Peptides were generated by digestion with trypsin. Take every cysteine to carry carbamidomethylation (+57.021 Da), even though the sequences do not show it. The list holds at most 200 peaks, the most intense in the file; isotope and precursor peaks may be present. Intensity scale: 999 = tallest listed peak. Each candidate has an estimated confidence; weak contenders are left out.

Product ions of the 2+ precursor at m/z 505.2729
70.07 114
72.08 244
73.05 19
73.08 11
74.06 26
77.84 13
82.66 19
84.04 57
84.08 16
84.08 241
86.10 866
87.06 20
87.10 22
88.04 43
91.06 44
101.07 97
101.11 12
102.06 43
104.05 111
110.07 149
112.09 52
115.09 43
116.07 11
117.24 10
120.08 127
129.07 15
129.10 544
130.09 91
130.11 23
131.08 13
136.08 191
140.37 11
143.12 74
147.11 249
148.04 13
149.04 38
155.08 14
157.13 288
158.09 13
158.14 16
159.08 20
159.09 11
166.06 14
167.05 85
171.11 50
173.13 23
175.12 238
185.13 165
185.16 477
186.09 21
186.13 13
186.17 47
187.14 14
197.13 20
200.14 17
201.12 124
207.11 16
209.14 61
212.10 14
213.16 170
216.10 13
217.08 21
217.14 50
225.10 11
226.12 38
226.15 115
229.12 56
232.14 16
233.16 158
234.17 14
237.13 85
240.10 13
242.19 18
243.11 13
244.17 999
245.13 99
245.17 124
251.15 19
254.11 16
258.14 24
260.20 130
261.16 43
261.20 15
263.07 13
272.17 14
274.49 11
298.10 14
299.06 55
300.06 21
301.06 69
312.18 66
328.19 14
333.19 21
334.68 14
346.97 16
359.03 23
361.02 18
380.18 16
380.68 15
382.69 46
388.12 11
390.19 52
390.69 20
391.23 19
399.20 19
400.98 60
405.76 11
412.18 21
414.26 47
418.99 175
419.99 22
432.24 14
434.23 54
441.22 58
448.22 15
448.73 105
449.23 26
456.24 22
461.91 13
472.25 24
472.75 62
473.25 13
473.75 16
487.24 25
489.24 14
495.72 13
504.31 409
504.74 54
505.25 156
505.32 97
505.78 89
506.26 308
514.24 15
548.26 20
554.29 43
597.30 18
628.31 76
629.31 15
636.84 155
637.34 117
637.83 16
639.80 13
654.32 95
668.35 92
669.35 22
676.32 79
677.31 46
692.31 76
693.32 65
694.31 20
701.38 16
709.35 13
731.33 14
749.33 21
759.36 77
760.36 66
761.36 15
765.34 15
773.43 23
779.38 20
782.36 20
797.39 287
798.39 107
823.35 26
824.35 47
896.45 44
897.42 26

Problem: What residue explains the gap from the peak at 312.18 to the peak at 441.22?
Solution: They sit 129.04 apart, and that matches glutamate (E) (residue mass 129.04).

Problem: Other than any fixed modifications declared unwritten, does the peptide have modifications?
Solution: The answer is no.

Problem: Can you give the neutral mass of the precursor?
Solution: The m/z less the proton mass (1.00728), all multiplied by 2, is 1008.531 Da.

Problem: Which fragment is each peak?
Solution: imm V 72.08, imm V M+1 73.08, imm E-H2O 84.04, imm L/I 86.10, imm N 87.06, imm L/I M+1 87.10, imm E 102.06, imm H 110.07, imm R-NH3 112.09, y1-NH3 158.09, y1 175.12, a2 185.16, a2 M+1 186.17, b2 213.16, y2 312.18, y5²⁺ 334.68, y6-H2O²⁺ 390.19, y6-NH3²⁺ 390.69, y6²⁺ 399.20, y3 441.22, y7²⁺ 448.73, y7²⁺ M+1 449.23, b4 456.24, y4 554.29, y5 668.35, y5 M+1 669.35, y6-H2O 779.38, y6 797.39, y6 M+1 798.39, y7 896.45

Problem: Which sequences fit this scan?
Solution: IVENLEHR (prob. 0.99)